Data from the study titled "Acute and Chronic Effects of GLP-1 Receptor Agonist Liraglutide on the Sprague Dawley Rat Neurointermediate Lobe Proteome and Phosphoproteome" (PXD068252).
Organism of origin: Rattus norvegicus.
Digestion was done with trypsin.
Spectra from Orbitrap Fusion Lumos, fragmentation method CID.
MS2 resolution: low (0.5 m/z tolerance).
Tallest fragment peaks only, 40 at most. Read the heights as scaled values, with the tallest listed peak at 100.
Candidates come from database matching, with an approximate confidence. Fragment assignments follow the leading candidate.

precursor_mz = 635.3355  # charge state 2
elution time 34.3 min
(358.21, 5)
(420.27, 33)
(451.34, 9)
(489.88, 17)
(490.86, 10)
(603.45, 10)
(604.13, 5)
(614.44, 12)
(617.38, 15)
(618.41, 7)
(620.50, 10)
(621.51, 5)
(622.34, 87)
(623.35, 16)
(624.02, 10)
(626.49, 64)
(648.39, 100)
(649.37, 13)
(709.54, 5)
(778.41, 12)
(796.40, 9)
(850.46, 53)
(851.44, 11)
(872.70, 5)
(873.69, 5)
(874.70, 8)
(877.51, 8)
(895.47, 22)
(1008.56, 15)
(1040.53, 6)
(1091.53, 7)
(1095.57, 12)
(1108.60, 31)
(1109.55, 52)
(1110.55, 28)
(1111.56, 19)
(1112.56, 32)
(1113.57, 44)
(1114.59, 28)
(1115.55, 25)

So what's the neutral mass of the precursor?
The m/z less the proton mass (1.00728), all multiplied by 2, is 1268.656 Da.

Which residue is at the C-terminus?
Arginine, i.e. R.

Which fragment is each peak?
y6 648.39 | y8 +SD 850.46 | b1 +(tmtpro)-D 420.27 | b3 +SD 622.34 | b4 +S 709.54 | b5 +S 796.40 | b6 +V 895.47 | b7 +L 1008.56 | b8 +S 1095.57 | y3-NH3 358.21 | b5-H2O 778.41 | b6-H2O 877.51 | prec-H2O++ 626.49 | b3 iso1 623.35 | y6 iso1 649.37 | y8 iso1 851.44

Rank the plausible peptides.
(tmtpro)-DSDSSVLSR 99%

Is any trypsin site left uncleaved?
None.

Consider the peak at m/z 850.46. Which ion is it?
The signal at m/z 850.46 corresponds to y8, namely the last 8 residues (SDSSVLSR), charge 1+.

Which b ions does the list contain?
b1, b3, b4, b5, b6, b7 and b8.